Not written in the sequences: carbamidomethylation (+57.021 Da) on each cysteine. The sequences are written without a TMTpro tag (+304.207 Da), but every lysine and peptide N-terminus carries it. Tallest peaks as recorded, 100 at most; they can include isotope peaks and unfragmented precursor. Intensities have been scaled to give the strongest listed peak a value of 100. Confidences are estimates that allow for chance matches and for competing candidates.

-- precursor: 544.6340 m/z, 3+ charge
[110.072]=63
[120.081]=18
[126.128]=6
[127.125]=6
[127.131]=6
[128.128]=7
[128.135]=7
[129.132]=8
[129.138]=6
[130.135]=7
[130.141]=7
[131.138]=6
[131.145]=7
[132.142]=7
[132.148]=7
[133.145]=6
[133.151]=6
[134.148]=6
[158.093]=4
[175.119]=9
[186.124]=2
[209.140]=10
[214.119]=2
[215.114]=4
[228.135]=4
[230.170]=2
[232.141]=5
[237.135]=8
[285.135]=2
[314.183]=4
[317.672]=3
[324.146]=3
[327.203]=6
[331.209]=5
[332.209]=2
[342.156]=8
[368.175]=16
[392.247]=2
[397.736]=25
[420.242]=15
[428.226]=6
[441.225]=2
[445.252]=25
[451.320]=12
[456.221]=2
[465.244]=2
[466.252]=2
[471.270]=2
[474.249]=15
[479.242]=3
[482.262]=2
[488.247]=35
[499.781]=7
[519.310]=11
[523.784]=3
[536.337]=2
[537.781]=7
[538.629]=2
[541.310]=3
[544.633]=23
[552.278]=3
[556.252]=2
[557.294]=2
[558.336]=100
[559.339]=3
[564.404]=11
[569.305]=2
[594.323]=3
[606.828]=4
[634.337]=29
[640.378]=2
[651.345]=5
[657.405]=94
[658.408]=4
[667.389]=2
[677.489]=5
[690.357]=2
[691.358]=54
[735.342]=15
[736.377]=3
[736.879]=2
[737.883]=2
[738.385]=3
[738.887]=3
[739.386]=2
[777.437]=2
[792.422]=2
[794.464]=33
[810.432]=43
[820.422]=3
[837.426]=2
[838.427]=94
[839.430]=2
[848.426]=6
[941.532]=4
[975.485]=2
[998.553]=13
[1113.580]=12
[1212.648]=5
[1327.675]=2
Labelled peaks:
m/z 175.119: y1+
m/z 232.141: y2+
m/z 331.209: y3+
m/z 445.252: y4+
m/z 558.336: y5+
m/z 657.405: y6+
m/z 794.464: y7+
m/z 397.736: y7++
m/z 941.532: y8+
m/z 471.270: y8++
m/z 998.553: y9+
m/z 499.781: y9++
m/z 1113.580: y10+
m/z 557.294: y10++
m/z 1212.648: y11+
m/z 606.828: y11++
m/z 420.242: b1+
m/z 519.310: b2+
m/z 634.337: b3+
m/z 691.358: b4+
m/z 838.427: b5+
m/z 975.485: b6+
m/z 488.247: b6++
m/z 537.781: b7++
m/z 594.323: b8++
m/z 651.345: b9++
m/z 158.093: y1-NH3+
m/z 215.114: y2-NH3+
m/z 314.183: y3-NH3+
m/z 428.226: y4-NH3+
m/z 541.310: y5-NH3+
m/z 640.378: y6-NH3+
m/z 777.437: y7-NH3+
m/z 820.422: b5-H2O+
m/z 479.242: b6-H2O++
m/z 392.247: a1+
m/z 810.432: a5+
m/z 538.629: precursor-H2O+++
m/z 544.633: precursor+++
m/z 186.124: NV-CO internal
m/z 209.140: HV-CO internal
m/z 214.119: NV internal
m/z 228.135: IN internal
m/z 237.135: HV internal
m/z 285.135: FH internal
m/z 327.203: VIN internal
m/z 342.156: GFH internal
m/z 441.225: GFHV internal
m/z 110.072: imm. H
m/z 120.081: imm. F
m/z 126.128: reporter
m/z 127.125: reporter
m/z 127.131: reporter
m/z 128.128: reporter
m/z 128.135: reporter
m/z 129.132: reporter
m/z 129.138: reporter
m/z 130.135: reporter
m/z 130.141: reporter
m/z 131.138: reporter
m/z 131.145: reporter
m/z 132.142: reporter
m/z 132.148: reporter
m/z 133.145: reporter
m/z 133.151: reporter
m/z 134.148: reporter
m/z 559.339: y5+ M+1
m/z 658.408: y6+ M+1
m/z 839.430: b5+ M+1
Match: DVDGFHVINVGR (0.99)
Mods: only the fixed ones; Explained intensity: 88%; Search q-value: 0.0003

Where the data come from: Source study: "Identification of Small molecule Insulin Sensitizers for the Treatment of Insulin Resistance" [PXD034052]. The material is from Mus musculus. Conditions of this sample: multiplex: pooled TMTpro-16plex channels of mixed experimental conditions. Cleaved with trypsin. Instrument: Orbitrap Eclipse; fragmentation: HCD.